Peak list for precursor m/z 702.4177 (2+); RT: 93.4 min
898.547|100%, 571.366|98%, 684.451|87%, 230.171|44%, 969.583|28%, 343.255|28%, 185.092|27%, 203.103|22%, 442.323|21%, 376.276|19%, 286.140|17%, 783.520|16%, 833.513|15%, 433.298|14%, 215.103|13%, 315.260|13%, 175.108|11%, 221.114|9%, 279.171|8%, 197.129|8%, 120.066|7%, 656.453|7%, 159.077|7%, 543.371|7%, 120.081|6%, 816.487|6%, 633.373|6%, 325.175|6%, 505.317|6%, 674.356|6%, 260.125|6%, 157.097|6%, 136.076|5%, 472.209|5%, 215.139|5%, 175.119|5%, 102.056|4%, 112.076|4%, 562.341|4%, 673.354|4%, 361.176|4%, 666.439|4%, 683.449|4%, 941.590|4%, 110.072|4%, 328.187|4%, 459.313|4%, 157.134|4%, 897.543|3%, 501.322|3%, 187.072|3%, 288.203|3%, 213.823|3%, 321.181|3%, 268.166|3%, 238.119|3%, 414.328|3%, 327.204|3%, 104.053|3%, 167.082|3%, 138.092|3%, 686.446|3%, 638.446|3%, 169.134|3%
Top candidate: (tmt)-IVEIVDAITTT (confidence 99%)
Mods: a TMT 6/10/11-plex tag on the N-terminus; Molecular formula: C60[13C]4H111N12[15N]O21; Calculated mass: 1402.8122 Da; Share of listed intensity explained: 71%; Backbone bonds with an ion: 9 of 10; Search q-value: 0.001; Protein: ATP-dependent 6-phosphofructokinase, muscle type (Pfkm, P47857); Stretches of unproven order: I8-T9
Peak identities:
| m/z | ion |
|---|---|
| 120.066 | y1 |
| 221.114 | y2 |
| 343.255 | b1 |
| 442.323 | b2 |
| 571.366 | b3 |
| 684.451 | b4 |
| 783.520 | b5 |
| 898.547 | b6 |
| 969.583 | b7 |
| 102.056 | y1-H2O |
| 203.103 | y2-H2O |
| 666.439 | b4-H2O |
| 315.260 | a1 |
| 414.328 | a2 |
| 543.371 | a3 |
| 656.453 | a4 |
| 941.590 | a7 |
| 159.077 | internal-DA-CO |
| 187.072 | internal-DA |
| 197.129 | internal-IT-H2O |
| 215.103 | internal-VD |
| 215.139 | internal-IT |
| 286.140 | internal-VDA |
| 328.187 | internal-IVD |
| 230.171 | whole tag |

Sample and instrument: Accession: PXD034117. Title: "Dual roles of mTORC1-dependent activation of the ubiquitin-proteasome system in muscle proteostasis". Organism(s): Mus musculus. Sample conditions: material: skeletal muscle. Proteolysis: trypsin. The mass spectrometer used for acquisition was Q Exactive HF.